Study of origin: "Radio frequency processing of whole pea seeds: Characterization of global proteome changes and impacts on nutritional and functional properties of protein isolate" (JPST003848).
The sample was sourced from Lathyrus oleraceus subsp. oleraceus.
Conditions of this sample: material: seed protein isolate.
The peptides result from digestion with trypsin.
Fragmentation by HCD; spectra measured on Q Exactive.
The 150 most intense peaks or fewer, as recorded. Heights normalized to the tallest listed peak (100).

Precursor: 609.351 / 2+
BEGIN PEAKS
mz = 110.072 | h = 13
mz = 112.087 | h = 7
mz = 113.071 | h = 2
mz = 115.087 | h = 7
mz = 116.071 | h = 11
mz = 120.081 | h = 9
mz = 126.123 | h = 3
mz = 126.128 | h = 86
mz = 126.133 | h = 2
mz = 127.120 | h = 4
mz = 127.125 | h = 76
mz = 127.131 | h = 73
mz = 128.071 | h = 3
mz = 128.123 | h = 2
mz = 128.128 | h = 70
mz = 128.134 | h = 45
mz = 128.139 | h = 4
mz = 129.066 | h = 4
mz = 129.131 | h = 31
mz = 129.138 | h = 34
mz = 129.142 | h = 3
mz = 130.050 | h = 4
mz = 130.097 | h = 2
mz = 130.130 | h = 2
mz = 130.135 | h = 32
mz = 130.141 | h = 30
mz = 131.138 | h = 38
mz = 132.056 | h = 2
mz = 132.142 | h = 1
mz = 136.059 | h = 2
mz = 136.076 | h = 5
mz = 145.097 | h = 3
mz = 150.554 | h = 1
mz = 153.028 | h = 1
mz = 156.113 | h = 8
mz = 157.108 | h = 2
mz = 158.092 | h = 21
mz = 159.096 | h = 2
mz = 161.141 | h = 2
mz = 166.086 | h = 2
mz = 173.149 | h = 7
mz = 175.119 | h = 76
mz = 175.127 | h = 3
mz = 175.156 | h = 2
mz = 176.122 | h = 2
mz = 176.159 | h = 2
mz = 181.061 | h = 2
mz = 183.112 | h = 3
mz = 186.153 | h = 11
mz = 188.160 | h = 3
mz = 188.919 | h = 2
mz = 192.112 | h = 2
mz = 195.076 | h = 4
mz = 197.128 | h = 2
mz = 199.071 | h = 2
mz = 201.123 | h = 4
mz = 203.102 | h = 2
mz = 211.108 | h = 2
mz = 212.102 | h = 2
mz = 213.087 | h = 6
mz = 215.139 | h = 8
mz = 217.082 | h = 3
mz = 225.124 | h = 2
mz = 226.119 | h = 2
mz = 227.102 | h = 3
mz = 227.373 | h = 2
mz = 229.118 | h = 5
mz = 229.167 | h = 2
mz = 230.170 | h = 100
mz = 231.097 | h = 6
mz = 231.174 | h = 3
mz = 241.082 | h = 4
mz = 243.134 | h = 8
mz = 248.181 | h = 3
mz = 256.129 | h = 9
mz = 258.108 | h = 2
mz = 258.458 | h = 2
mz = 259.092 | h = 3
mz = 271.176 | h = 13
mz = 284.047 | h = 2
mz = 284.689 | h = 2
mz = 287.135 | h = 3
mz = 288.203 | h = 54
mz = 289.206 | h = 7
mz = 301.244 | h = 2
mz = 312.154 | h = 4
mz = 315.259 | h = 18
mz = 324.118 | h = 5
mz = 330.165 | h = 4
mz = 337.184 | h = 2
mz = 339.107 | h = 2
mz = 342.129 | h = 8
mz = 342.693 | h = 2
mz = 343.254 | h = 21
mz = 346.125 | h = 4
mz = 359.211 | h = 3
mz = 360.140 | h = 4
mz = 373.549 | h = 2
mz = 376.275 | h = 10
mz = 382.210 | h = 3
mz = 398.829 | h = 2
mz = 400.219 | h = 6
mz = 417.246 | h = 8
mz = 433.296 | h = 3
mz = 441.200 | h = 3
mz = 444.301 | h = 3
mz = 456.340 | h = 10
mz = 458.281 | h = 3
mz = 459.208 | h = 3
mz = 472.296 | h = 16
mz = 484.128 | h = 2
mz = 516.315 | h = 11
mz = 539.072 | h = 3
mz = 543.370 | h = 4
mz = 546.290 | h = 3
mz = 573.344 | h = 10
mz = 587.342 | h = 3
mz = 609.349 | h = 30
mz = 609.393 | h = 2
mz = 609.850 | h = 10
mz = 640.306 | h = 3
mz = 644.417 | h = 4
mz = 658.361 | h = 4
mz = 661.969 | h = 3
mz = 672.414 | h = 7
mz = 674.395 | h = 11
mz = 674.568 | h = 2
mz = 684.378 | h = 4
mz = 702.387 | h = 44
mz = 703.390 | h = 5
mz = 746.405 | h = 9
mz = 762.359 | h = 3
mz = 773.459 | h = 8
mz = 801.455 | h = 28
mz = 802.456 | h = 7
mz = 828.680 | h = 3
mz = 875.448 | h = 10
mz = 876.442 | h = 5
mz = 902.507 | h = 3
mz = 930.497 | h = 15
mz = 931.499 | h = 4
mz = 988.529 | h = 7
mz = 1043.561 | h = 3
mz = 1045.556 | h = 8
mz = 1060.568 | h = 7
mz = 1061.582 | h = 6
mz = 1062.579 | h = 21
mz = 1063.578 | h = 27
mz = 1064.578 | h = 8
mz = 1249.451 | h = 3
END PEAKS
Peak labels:
  175.119 y1
  288.203 y2
  417.246 y3
  516.315 y4
  746.405 y6
  875.448 y7
  343.254 b1
  472.296 b2
  573.344 b3
  702.387 b4
  801.455 b5
  930.497 b6
  157.108 y1-H2O
  158.092 y1-NH3
  271.176 y2-NH3
  400.219 y3-NH3
  684.378 b4-H2O
  315.259 a1
  444.301 a2
  674.395 a4
  773.459 a5
  902.507 a6
  609.349 parent 2+
  201.123 int. EV-CO
  203.102 int. ET-CO
  211.108 int. EV-H2O
  213.087 int. ET-H2O
  215.139 int. EL-CO
  225.124 int. EL-H2O
  229.118 int. EV
  231.097 int. ET
  243.134 int. EL
  312.154 int. TEV-H2O
  330.165 int. TEV
  342.129 int. ETE-H2O
  360.140 int. ETE
  459.208 int. ETEV
  112.087 R-NH3 immonium
  230.170 intact tag
  126.123 tag reporter
  126.128 tag reporter
  126.133 tag reporter
  127.120 tag reporter
  127.125 tag reporter
  127.131 tag reporter
  128.123 tag reporter
  128.128 tag reporter
  128.134 tag reporter
  128.139 tag reporter
  129.131 tag reporter
  129.138 tag reporter
  129.142 tag reporter
  130.130 tag reporter
  130.135 tag reporter
  130.141 tag reporter
  131.138 tag reporter
  132.142 tag reporter M+1
  159.096 y1-NH3 M+1
  176.122 y1 M+1
  231.174 intact tag M+1
  289.206 y2 M+1
  609.850 parent 2+ M+1
  703.390 b4 M+1
  802.456 b5 M+1
  931.499 b6 M+1
Match: [+229.1629]-LETEVELR
How sure: 99%
Modifications: a TMT 6/10/11-plex tag on the N-terminus
Intensity explained: 76%
Bonds covered: 7 of 7
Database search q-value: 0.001
Neutral mass: 1216.687 Da
Residues whose order the peaks leave open: none